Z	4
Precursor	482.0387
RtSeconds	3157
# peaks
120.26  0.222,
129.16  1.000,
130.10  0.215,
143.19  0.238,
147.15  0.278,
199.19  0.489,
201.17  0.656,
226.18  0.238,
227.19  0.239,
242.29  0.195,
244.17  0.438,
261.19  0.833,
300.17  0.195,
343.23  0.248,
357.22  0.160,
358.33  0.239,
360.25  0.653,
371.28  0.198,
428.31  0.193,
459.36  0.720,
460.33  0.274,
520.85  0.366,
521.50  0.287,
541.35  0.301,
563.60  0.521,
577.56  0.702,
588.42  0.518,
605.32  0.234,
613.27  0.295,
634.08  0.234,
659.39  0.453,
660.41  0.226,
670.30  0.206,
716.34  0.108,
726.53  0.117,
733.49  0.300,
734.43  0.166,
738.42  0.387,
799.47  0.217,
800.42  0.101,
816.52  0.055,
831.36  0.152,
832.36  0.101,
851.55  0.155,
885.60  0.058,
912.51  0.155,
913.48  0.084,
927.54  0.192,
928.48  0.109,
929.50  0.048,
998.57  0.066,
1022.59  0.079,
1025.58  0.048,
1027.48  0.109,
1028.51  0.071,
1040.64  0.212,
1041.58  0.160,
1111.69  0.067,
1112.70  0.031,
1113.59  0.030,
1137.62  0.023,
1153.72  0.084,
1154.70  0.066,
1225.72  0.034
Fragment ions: 147.15 is y1 +K, 261.19 is y2 +N, 360.25 is y3 +V, 459.36 is y4 +V, 588.42 is y5 +E, 659.39 is y6 +A, 885.60 is y8 +II, 998.57 is y9 +I, 563.60 is y10(2+) +K, 242.29 is b2 +LK, 357.22 is b3 +D, 428.31 is b4 +A, 541.35 is b5 +I, 670.30 is b6 +E, 799.47 is b7 +E, 927.54 is b8 +K, 1040.64 is b9 +I, 520.85 is b9(2+), 1153.72 is b10 +I, 577.56 is b10(2+), 634.08 is b11(2+) +I, 129.16 is y1-H2O, 244.17 is y2-NH3, 343.23 is y3-NH3, 1022.59 is b9-H2O, 460.33 is y4 13C, 660.41 is y6 13C, 800.42 is b7 13C, 928.48 is b8 13C, 1041.58 is b9 13C, 1154.70 is b10 13C
Candidates, best first:
#1 LKDAIEEKIIIAEVVNK (confidence 99%)
Mods: none; Elemental formula: C87H153N21O27; Calculated mass: 1924.1245 Da; Explained intensity: 62%; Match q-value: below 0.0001; Protein: Unconventional myosin-Ib (Myo1b, P46735); Protein positions: 950-966; Protein's organism: Mus musculus

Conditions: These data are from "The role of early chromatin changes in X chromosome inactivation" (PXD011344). The sample was prepared from Mus musculus. Protease for the digest: trypsin. Mass spectrometer: Orbitrap Fusion. Fragmentation method: HCD. Fragment m/z values are accurate only to about 0.5.